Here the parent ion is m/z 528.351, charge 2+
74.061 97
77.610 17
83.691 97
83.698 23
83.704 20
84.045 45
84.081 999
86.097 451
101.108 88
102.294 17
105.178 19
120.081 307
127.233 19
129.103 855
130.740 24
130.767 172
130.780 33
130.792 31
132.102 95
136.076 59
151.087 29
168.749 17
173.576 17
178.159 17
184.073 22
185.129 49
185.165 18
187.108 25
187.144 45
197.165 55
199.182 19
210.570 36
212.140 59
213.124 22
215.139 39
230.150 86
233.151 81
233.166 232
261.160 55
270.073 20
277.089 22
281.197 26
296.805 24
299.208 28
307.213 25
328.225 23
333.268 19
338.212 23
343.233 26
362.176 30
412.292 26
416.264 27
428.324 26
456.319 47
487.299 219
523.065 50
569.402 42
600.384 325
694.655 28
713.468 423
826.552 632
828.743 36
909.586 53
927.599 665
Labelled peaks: 84.081 imm(K-NH3), 927.599 y8, 826.552 y7, 86.097 imm(L/I), 713.468 y6, 600.384 y5, 487.299 y4, 74.061 imm(T), 132.102 y1, 101.108 a1, 230.150 b2, 212.140 b2-H2O, 909.586 y8-H2O, 185.129 int(LA), 456.319 b4, 187.144 int(TL-CO), 84.045 imm(Q-NH3), 569.402 b5, 215.139 int(TL), 416.264 y3, 428.324 a4, 343.233 b3, 328.225 int(TLL), 213.124 b2-NH3
Suggested sequence: KTLLLARQL
Certainty: 0.99
Modified residues: none
Bond coverage: 7 of 8
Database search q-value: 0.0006
Protein's organism: Homo sapiens
Residues whose order the peaks leave open: R7-Q8

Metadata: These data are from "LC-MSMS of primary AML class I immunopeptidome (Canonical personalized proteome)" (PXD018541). Material from Homo sapiens was analysed. The study sought tumor-specific antigens for an anti-leukemia vaccine by deep profiling of MHC class I-presented peptides from primary acute myeloid leukemia samples of 19 patients. Immunopeptidomes were searched against personalized canonical proteomes derived from each patient's RNA sequencing. One patient sample was expanded as a xenograft tumor in immunodeficient mice. The sample: material: leukemic blasts; clinical group: acute myeloid leukemia; extract: MHC class I peptides. Sample preparation did not include digestion with a protease. Instrument of acquisition: Q Exactive HF.